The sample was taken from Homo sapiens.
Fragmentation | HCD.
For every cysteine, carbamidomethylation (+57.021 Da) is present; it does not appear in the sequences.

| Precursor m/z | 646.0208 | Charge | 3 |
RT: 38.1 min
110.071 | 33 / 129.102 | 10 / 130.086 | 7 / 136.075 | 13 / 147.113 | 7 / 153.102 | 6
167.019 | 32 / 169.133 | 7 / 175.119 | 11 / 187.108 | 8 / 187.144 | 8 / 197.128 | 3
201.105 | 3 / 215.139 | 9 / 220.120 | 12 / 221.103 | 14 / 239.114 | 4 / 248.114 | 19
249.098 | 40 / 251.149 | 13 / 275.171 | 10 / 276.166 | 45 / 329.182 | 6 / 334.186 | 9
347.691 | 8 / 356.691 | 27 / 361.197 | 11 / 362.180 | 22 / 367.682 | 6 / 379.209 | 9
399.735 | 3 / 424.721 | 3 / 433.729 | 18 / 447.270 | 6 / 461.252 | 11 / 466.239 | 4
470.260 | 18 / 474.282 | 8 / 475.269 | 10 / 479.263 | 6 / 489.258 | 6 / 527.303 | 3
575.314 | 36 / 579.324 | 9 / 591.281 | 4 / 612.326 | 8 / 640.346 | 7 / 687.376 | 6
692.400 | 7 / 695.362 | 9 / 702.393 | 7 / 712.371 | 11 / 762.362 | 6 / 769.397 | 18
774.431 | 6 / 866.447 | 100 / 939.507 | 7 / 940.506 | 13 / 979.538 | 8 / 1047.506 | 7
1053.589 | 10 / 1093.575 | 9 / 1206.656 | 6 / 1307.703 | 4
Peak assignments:
| m/z | ion |
|---|---|
| 175.12 | y(1) +R |
| 276.17 | y(2) +T |
| 575.31 | y(5) +GLE |
| 712.37 | y(6) +H |
| 356.69 | y(6)++ |
| 769.40 | y(7) +G |
| 866.45 | y(8) +P |
| 433.73 | y(8)++ |
| 979.54 | y(9) +L |
| 1093.58 | y(10) +N |
| 1206.66 | y(11) +L |
| 1307.70 | y(12) +T |
| 379.21 | b(3) +QHL |
| 479.26 | b(8)++ |
| 424.72 | y(8)-H2O++ |
| 248.11 | b(2)-H2O |
| 249.10 | b(2)-NH3 |
| 361.20 | b(3)-H2O |
| 362.18 | b(3)-NH3 |
| 474.28 | b(4)-H2O |
| 475.27 | b(4)-NH3 |
| 612.33 | b(5)-NH3 |
| 939.51 | b(8)-H2O |
| 940.51 | b(8)-NH3 |
| 470.26 | b(8)-H2O++ |
| 1053.59 | b(9)-NH3 |
| 640.35 | p-NH3+++ |
| 187.14 | internal-TL-CO |
| 197.13 | internal-TL-H2O |
| 215.14 | internal-TL |
| 221.10 | internal-HT-H2O |
| 239.11 | internal-HT |
| 251.15 | internal-HL |
| 329.18 | internal-TLN |
| 466.24 | internal-HTLN |
| 110.07 | Imm-H |
Possible identities:
1. QHLLHTLNLPGHGLETR: 99%
Modified residues: none; Theoretical neutral mass: 1935.0439 Da; Precursor error: -1.7 ppm; Cleavages seen: 11 of 16; Protein: Kallistatin (SERPINA4, P29622); Position in protein: 122-138; Species: Homo sapiens; Precursor neutral mass: 1935.041 Da